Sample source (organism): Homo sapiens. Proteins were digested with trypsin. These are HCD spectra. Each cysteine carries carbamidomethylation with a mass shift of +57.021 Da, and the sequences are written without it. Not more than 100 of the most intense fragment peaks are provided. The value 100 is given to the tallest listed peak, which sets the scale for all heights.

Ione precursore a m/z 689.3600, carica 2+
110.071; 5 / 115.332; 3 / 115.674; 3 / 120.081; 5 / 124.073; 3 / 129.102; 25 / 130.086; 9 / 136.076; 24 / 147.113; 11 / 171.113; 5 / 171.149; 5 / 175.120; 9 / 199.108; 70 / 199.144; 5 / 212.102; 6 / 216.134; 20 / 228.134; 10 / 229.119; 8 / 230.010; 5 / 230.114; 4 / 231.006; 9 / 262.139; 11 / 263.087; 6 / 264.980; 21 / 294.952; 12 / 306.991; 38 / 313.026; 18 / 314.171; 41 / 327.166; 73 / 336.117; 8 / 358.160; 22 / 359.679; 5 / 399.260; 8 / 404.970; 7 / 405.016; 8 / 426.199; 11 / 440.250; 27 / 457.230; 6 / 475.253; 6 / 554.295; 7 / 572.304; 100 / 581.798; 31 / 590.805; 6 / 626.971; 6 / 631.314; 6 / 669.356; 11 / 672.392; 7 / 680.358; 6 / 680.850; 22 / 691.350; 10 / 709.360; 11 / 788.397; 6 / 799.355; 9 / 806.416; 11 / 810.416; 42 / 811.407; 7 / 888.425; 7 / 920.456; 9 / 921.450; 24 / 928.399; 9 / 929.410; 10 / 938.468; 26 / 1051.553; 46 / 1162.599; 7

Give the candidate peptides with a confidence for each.
[+42.0106]-GVQLQTHPNVDK, 0.99

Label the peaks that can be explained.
[(572.30, "y5"), (327.17, "b3"), (199.11, "b2"), (1051.55, "y9"), (810.42, "y7"), (581.80, "y10-NH3++"), (440.25, "b4"), (938.47, "y8"), (129.10, "y1-H2O"), (921.45, "y8-NH3"), (680.85, "prec-NH3++"), (262.14, "y2"), (709.36, "y6"), (426.20, "internal-PNVD"), (147.11, "y1"), (806.42, "b7"), (669.36, "b6"), (228.13, "internal-VQ"), (691.35, "y6-H2O"), (920.46, "y8-H2O"), (130.09, "y1-NH3"), (554.30, "y5-H2O"), (475.25, "y4"), (680.36, "prec-H2O++"), (788.40, "b7-H2O"), (212.10, "internal-PN"), (110.07, "imm. H"), (171.11, "a2"), (230.11, "internal-QT")]

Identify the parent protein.
Coatomer subunit delta (ARCN1, P48444), residues 324 to 335.

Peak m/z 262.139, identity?
At m/z 262.139 the ion is y2, which denotes the last 2 residues (DK), charge 1+.

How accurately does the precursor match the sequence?
The calculated m/z equals 689.3597; accordingly, the error equals +0.4 ppm.

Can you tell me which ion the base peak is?
Peak at m/z 572.304, assigned y5: the last 5 residues (PNVDK), charge 1+.